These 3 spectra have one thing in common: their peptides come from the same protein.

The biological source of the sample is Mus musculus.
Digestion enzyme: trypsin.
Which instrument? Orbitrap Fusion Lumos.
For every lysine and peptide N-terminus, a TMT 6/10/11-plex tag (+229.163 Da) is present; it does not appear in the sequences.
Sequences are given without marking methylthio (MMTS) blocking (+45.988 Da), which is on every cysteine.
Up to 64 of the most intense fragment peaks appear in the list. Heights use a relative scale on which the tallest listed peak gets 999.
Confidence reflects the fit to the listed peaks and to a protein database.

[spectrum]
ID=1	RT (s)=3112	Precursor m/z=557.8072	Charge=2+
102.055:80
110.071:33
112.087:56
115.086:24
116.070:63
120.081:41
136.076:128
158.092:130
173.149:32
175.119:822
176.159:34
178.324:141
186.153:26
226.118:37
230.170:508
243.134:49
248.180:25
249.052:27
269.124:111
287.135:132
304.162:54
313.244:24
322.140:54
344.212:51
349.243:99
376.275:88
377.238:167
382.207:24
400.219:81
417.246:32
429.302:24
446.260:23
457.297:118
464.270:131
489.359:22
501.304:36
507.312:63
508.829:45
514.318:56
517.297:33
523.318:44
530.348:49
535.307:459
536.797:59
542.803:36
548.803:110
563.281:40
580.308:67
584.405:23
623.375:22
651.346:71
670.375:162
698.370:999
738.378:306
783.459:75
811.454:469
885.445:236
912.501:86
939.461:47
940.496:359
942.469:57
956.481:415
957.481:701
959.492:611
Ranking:
1) FSAYLER, probability 0.99
Interpreted peaks: 698.370 is b4, 175.119 is y1, 230.170 is tag ion, 811.454 is b5, 535.307 is b3, 940.496 is b6, 738.378 is y6, 377.238 is b1, 670.375 is a4, 287.135 is y2-NH3, 464.270 is b2, 158.092 is y1-NH3, 136.076 is Y immonium, 548.803 is p-H2O 2+, 349.243 is a1, 912.501 is a6, 400.219 is y3-NH3, 102.055 is E immonium, 783.459 is a5, 651.346 is y5, 580.308 is y4, 507.312 is a3, 112.087 is R-NH3 immonium, 322.140 is internal SAY, 304.162 is y2, 243.134 is internal LE, 120.081 is F immonium, 563.281 is y4-NH3, 517.297 is b3-H2O, 417.246 is y3, 446.260 is b2-H2O

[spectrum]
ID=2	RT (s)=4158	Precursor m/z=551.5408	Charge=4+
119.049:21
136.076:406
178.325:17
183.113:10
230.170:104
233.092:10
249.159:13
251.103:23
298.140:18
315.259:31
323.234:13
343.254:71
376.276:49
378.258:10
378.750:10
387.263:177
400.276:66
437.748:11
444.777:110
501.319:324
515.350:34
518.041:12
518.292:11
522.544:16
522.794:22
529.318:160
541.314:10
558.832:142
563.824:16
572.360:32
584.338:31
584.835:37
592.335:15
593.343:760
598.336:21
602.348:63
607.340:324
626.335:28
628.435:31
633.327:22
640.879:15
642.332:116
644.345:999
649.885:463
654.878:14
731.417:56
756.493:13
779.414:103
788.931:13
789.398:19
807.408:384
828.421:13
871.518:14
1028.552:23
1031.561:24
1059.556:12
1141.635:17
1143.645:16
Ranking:
1) IGEDYIS(ph)DLDQLRK, probability 0.99
Interpreted peaks: 644.345 is b4, 593.343 is y8-H3PO4 2+, 649.885 is y9-H3PO4 2+, 136.076 is Y immonium, 807.408 is b5, 501.319 is y6 2+, 387.263 is y4 2+, 529.318 is b3, 558.832 is y7 2+, 642.332 is y8 2+, 444.777 is y5 2+, 230.170 is tag ion, 779.414 is a5, 343.254 is b1, 400.276 is b2, 731.417 is y10-H3PO4 2+, 376.276 is y1, 515.350 is y2-NH3, 628.435 is y3-NH3, 315.259 is a1, 626.335 is b4-H2O, 633.327 is y8-H2O 2+, 789.398 is b5-H2O, 871.518 is y5-NH3, 756.493 is y4-NH3, 323.234 is y3 2+, 788.931 is y11-H3PO4 2+, 378.750 is y4-NH3 2+

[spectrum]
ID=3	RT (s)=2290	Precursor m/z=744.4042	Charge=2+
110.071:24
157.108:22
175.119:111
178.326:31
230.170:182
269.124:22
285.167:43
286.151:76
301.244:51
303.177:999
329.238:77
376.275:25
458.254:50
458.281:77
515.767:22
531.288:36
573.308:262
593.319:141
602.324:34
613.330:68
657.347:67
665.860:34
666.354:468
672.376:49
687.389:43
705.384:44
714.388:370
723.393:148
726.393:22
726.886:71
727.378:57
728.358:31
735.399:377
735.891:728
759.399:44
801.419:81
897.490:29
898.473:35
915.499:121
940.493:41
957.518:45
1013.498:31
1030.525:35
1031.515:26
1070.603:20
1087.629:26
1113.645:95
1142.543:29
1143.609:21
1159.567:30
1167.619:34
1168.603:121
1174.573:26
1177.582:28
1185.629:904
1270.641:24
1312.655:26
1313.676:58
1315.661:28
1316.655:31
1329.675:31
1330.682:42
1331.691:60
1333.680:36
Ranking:
1) VEDVERLDQR, probability 0.99
Interpreted peaks: 303.177 is y2, 1185.629 is b8, 735.891 is p-NH3 2+, 735.399 is p-H2O 2+, 573.308 is b3, 230.170 is tag ion, 593.319 is b8 2+, 1168.603 is b8-NH3, 915.499 is y7, 175.119 is y1, 801.419 is b5, 458.281 is b2, 329.238 is b1, 286.151 is y2-NH3, 657.347 is b9 2+, 301.244 is a1, 458.254 is y7 2+, 672.376 is b4, 957.518 is b6, 285.167 is y2-H2O, 687.389 is y5, 940.493 is b6-NH3, 531.288 is y4, 1030.525 is y8, 898.473 is y7-NH3, 1167.619 is b8-H2O, 1013.498 is y8-NH3, 1159.567 is y9, 1142.543 is y9-NH3, 897.490 is y7-H2O, 157.108 is y1-H2O, 515.767 is y8 2+, 1070.603 is b7

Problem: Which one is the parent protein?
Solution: Glycogen phosphorylase, muscle form (Pygm, Q9WUB3).

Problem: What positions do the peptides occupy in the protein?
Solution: IGEDYISDLDQLRK (508-521), FSAYLER (546-552), VEDVERLDQR (716-725).

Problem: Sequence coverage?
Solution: Together they cover 31 out of 842 residues (4%).